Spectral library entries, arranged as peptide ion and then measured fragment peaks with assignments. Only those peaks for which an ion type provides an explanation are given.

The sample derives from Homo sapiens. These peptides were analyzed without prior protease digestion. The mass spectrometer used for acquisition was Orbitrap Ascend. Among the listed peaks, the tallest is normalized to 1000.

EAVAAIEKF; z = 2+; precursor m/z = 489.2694
{120.081, 306}(immonium F) {157.134, 86}(internal AI-CO) {166.086, 209}(y1+) {173.092, 329}(a2+)
{185.129, 44}(internal AI) {201.087, 248}(b2+) {240.135, 406}(internal EK-H2O) {242.150, 54}(internal AVA)
{243.135, 96}(internal IE) {258.145, 113}(internal EK) {277.156, 47}(y2-NH3+) {282.145, 327}(b3-H2O+)
{294.182, 467}(y2+) {353.182, 463}(b4-H2O+) {371.229, 44}(internal IEK) {385.210, 110}(internal AAIE)
{405.214, 104}(y3-H2O+) {423.224, 357}(y3+) {424.219, 151}(b5-H2O+) {536.308, 455}(y4+)
{607.345, 668}(y5+) {678.383, 1000}(y6+) {777.453, 416}(y7+)
Certainty: 0.99

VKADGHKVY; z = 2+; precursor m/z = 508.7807
{110.071, 60}(immonium H) {136.076, 89}(immonium Y) {182.082, 60}(y1+) {195.088, 24}(internal GH)
{200.140, 19}(internal KA) {228.171, 101}(b2+) {281.150, 64}(y2+) {299.209, 23}(b3+)
{381.153, 56}(internal ADGH) {395.201, 23}(y7++) {409.242, 56}(y3+) {438.211, 27}(internal DGHK)
{450.240, 22}(y8-H2O++) {590.306, 77}(b6-H2O+) {603.327, 60}(y5+) {608.317, 256}(b6+)
{718.347, 48}(y6+) {736.413, 306}(b7+) {771.383, 37}(y7-H2O+) {789.389, 374}(y7+)
{835.482, 379}(b8+) {917.489, 202}(y8+) {1016.553, 1000}(parent+)
Certainty: 0.99

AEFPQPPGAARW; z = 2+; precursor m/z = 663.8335
{120.081, 91}(immonium F) {155.082, 21}(internal PG) {159.092, 40}(immonium W) {173.092, 64}(a2+)
{198.124, 32}(internal PQ-CO) {201.087, 50}(b2+) {205.097, 59}(y1+) {226.119, 165}(internal PQ)
{277.118, 18}(internal EF) {329.177, 34}(y6++) {348.155, 29}(b3+) {373.189, 45}(internal FPQ)
{657.347, 71}(y6+) {737.371, 24}(y7-NH3+) {754.401, 1000}(y7+) {882.454, 25}(y8+)
{979.512, 423}(y9+) {1126.582, 96}(y10+)
Certainty: 0.99

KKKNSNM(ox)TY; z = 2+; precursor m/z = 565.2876
{136.076, 17}(immonium Y) {182.082, 20}(y1+) {257.197, 24}(b2+) {265.119, 14}(y2-H2O+)
{283.129, 34}(y2+) {412.155, 10}(y3-H2O+) {424.232, 26}(b7++) {501.239, 10}(y8++)
{700.412, 24}(b6+) {783.450, 46}(b7-CH4SO+) {809.376, 13}(y7-CH4SO+) {847.451, 24}(b7+)
{873.381, 41}(y7+) {884.500, 83}(b8-CH4SO+) {930.487, 52}(b8-H2O+) {948.496, 121}(b8+)
{1001.470, 51}(y8+) {1129.568, 1000}(parent+)
Certainty: 0.99

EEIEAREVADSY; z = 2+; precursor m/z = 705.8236
{136.076, 449}(immonium Y) {175.072, 106}(internal DS-CO) {182.081, 772}(y1+) {187.072, 75}(internal AD)
{203.066, 135}(internal DS) {231.098, 206}(a2+) {241.082, 250}(b2-H2O+) {243.135, 89}(internal EI)
{251.103, 107}(y2-H2O+) {259.093, 339}(b2+) {269.113, 644}(y2+) {274.104, 93}(internal ADS)
{354.166, 98}(b3-H2O+) {366.130, 93}(y3-H2O+) {437.167, 75}(y4-H2O+) {455.177, 71}(y4+)
{710.350, 86}(b6-H2O+) {728.363, 70}(b6+) {839.389, 365}(y7+) {857.393, 141}(b7+)
{892.417, 76}(y8-H2O+) {910.430, 322}(y8+) {928.477, 202}(a8+) {938.459, 367}(b8-H2O+)
{956.469, 542}(b8+) {999.512, 98}(a9+) {1009.494, 375}(b9-H2O+) {1021.460, 104}(y9-H2O+)
{1027.505, 555}(b9+) {1039.475, 651}(y9+) {1124.522, 717}(b10-H2O+) {1142.532, 1000}(b10+)
{1152.557, 610}(y10+) {1211.552, 525}(b11-H2O+) {1229.566, 409}(b11+)
Certainty: 0.99

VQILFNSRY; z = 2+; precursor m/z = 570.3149
{120.081, 229}(immonium F) {136.076, 393}(immonium Y) {182.081, 108}(y1+) {199.181, 131}(internal IL-CO)
{200.140, 79}(a2+) {211.108, 450}(b2-NH3+) {214.155, 51}(internal QI-CO) {227.177, 30}(internal IL)
{228.134, 1000}(b2+) {242.150, 36}(internal QI) {262.119, 82}(internal FN) {321.157, 38}(y2-NH3+)
{338.183, 38}(y2+) {341.219, 235}(b3+) {375.202, 25}(internal LFN) {408.189, 41}(y3-NH3+)
{425.216, 72}(y3+) {522.231, 41}(y4-NH3+) {539.258, 291}(y4+) {1022.545, 259}(y8-H2O+)
Certainty: 0.99